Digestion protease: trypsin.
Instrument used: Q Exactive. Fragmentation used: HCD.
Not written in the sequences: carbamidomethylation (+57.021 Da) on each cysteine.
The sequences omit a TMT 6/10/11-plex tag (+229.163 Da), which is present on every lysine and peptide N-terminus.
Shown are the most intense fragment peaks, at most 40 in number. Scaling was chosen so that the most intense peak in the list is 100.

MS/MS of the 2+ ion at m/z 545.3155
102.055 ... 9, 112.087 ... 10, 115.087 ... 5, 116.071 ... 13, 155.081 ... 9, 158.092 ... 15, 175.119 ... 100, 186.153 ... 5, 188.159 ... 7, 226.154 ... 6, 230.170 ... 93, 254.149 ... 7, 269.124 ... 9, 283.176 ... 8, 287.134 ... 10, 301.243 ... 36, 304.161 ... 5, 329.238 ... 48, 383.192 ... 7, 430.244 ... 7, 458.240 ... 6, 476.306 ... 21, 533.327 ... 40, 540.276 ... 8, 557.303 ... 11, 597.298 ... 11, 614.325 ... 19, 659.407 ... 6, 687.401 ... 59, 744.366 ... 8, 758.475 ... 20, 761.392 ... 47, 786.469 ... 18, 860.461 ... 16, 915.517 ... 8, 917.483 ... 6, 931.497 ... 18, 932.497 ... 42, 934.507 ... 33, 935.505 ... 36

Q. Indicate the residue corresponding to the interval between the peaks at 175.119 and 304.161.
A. gap=129.042; residue=glutamate (E); residue mass=129.043

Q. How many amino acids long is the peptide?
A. Number of residues: 8.

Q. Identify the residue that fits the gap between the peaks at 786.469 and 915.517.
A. Difference 129.048, in line with glutamate (E) (residue mass 129.043).

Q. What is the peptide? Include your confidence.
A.
1) VFGPGVER, 99%

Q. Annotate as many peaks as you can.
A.
E immonium: 102.06
R-NH3 immonium: 112.09
int(GP): 155.08
y1-NH3: 158.09
y1: 175.12
cleaved tag: 230.17
int(PGV): 254.15
y2-NH3: 287.13
a1: 301.24
y2: 304.16
b1: 329.24
int(PGVE): 383.19
b2: 476.31
b3: 533.33
y5-NH3: 540.28
y5: 557.30
y6-NH3: 597.30
y6: 614.33
a5: 659.41
b5: 687.40
y7-NH3: 744.37
a6: 758.48
y7: 761.39
b6: 786.47
b7: 915.52